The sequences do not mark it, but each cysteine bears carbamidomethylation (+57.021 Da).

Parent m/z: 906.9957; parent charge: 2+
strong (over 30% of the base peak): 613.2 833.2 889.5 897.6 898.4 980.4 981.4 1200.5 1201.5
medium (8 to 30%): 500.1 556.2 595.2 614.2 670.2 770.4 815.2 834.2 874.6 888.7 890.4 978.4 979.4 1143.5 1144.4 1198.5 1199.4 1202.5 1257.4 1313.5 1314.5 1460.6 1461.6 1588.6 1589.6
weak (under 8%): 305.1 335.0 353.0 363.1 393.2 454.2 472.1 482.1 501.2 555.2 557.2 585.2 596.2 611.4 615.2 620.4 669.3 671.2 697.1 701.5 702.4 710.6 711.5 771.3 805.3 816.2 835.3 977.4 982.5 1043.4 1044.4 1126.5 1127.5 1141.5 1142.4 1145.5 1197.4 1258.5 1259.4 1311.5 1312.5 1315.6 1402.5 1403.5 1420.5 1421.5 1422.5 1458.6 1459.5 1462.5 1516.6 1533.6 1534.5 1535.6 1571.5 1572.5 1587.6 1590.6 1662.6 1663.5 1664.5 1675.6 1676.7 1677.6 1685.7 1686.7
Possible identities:
- HSQFIGYPITLYLEK[Label:2H(4)]: 0.80
- HSQFLGYPITLYLEK[Label:2H(4)]: 0.20
Precursor neutral mass: 1811.977 Da
What each peak is (best match): 393.2 y3, 556.2 y4, 669.3 y5, 770.4 y6, 980.4 y8, 1143.5 y9, 1200.5 y10, 1313.5 y11, 1460.6 y12, 1588.6 y13, 1675.6 y14, 353.0 b3, 500.1 b4, 613.2 b5, 670.2 b6, 833.2 b7, 1043.4 b9, 1257.4 b11, 1420.5 b12, 1533.6 b13, 1662.6 b14, 335.0 b3-H2O, 482.1 b4-H2O, 595.2 b5-H2O, 815.2 b7-H2O, 1402.5 b12-H2O, 1403.5 b12-NH3, 1516.6 b13-NH3, 472.1 a4, 585.2 a5, 805.3 a7, 897.6 p-H2O++, 501.2 b4 13C, 557.2 y4 13C, 614.2 b5 13C, 671.2 b6 13C, 771.3 y6 13C, 834.2 b7 13C, 981.4 y8 13C, 1044.4 b9 13C, 1201.5 y10 13C, 1258.5 b11 13C, 1314.5 y11 13C, 1421.5 b12 13C, 1461.6 y12 13C, 1534.5 b13 13C, 1589.6 y13 13C, 1663.5 b14 13C, 1676.7 y14 13C

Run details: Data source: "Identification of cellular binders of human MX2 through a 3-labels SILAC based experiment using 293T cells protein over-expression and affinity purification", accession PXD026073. organism=Homo sapiens. Sample conditions: strain: 293T; material: cell lysate; extract: streptavidin affinity purification. Protease for the digest: trypsin. The instrument in this experiment was LTQ Orbitrap Velos. Fragments were measured at unit resolution, so match them within 0.5 m/z.